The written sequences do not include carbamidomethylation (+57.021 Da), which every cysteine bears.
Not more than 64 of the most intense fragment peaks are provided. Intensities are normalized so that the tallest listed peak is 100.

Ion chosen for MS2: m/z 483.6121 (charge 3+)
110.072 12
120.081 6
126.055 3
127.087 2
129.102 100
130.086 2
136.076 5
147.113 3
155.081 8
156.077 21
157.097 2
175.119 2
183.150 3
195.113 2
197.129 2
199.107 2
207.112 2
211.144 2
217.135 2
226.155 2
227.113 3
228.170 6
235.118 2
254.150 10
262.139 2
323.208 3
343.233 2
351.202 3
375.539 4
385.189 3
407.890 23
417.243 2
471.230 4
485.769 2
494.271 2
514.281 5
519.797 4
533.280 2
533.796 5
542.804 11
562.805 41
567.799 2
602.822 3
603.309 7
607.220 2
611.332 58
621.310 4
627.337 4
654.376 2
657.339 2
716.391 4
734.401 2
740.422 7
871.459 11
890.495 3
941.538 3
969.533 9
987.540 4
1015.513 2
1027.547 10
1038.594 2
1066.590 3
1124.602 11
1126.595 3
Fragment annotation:
y1 +H 156.077
y2 +A 227.113
y4 +PF 471.230
y5 +R 627.337
y6 +I 740.422
y7 +M 871.459
y8++ +V 485.769
y9 +G 1027.547
y9++ 514.281
y10 +P 1124.602
y10++ 562.805
y10+++ 375.539
y11++ +P 611.332
y11+++ 407.890
b2 +VK 228.170
y11-NH3++ 602.822
b2-NH3 211.144
int(PG-CO) 127.087
int(GV-CO) 129.102
int(PG) 155.081
int(GV) 157.097
int(PP) 195.113
int(KP) 226.155
int(PGV) 254.150
int(KPP) 323.208
int(PPGV) 351.202
int(PGVM) 385.189
int(PGVMIR) 654.376
Imm-H 110.072
Imm-F 120.081
ID: VKPPGVMIRPFAH, high, 99%
Modified residues: none
Calculated mass: 1447.8122 Da
Precursor mass error: +1.6 ppm
Matched intensity: 77%
Backbone bonds with an ion: 10 of 12
Source protein: Protein ATP1B4 (ATP1B4, Q9UN42)
Taxon: Homo sapiens

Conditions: Source organism: Homo sapiens. Fragmentation type: HCD.